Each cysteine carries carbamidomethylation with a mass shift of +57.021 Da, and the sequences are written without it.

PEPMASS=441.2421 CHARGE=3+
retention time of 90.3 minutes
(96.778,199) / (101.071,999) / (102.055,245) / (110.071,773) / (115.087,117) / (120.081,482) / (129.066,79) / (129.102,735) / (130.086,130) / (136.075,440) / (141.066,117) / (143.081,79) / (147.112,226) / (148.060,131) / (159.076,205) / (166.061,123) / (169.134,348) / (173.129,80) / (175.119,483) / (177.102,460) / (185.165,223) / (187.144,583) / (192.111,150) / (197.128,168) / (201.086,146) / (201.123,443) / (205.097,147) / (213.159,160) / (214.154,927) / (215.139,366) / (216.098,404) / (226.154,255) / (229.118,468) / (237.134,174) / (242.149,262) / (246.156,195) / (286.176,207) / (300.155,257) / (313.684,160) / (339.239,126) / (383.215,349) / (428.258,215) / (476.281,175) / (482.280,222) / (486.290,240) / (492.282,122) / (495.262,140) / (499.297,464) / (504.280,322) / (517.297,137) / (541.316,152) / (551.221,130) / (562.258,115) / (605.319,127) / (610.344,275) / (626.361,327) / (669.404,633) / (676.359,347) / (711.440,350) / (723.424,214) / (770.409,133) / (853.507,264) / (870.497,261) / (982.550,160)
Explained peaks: 175.12 = y1 +R, 246.16 = y2 +A, 383.22 = y3 +H, 192.11 = y3 2+, 482.28 = y4 +V, 610.34 = y5 +Q, 723.42 = y6 +L, 870.50 = y7 +F, 504.28 = y8 2+ +H, 216.10 = b2 +TN, 101.07 = imm(Q), 110.07 = imm(H), 120.08 = imm(F)
Sequence: TNVHFLQVHAR, 99%
Mods: none
Chemical formula: C59H92N20O15
Mass error: -0.5 ppm
Intensity explained: 28%
Cleavages seen: 9 of 10

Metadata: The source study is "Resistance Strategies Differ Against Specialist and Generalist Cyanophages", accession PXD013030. Sample conditions: organism: Synechococcus; treatment: cyanophage infection. The enzyme used for digestion was trypsin. The instrument was Q Exactive, and the fragmentation method was HCD.